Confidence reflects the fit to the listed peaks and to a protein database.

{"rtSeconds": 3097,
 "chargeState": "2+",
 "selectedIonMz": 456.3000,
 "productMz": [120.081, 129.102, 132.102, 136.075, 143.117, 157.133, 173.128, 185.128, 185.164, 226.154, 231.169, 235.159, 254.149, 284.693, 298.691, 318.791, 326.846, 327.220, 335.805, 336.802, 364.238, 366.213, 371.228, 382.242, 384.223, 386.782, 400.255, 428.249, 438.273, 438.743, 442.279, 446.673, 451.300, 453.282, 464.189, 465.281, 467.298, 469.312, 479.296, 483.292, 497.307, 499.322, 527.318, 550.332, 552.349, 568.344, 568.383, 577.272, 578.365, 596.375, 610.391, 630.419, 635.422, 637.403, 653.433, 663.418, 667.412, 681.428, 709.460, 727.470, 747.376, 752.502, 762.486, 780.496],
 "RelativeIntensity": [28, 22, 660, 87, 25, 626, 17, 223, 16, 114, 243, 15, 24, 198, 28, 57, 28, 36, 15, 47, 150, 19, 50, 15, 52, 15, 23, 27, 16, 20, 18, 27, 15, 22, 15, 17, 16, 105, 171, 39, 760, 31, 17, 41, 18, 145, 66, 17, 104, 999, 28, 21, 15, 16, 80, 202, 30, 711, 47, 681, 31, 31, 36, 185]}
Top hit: ALPKGTIVL
Conf.: 98%
Not ruled out: nothing close
Modified residues: none; Molecular formula: C43H78N10O11; Mass error: +0.3 ppm; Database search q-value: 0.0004; Taxon: Homo sapiens; Neutral mass: 910.585 Da
Fragment matches: y1 +L at 132.102, y2 +V at 231.169, y6 at 630.419, y7 +P at 727.470, y7++ at 364.238, b2 +AL at 185.128, b5 +PKG at 467.298, b6 +T at 568.344, b7 +I at 681.428, b8 +V at 780.496, y7-H2O at 709.460, b6-H2O at 550.332, b7-H2O at 663.418, b8-H2O at 762.486, b8-NH3++ at 382.242, a2 at 157.133, a7 at 653.433, a8 at 752.502, internal PK at 226.154, internal GTIV at 371.228, internal PKGT at 384.223, internal KGTI at 400.255, internal PKGTI at 497.307, internal PKGTIV at 596.375

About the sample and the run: organism=Homo sapiens. Recorded for this sample: material: tumor tissue; clinical group: clear cell renal cell carcinoma; extract: HLA class I peptides (W6/32 immunoprecipitation). The peptides were analyzed without enzymatic digestion. Acquisition: HCD on LTQ Orbitrap.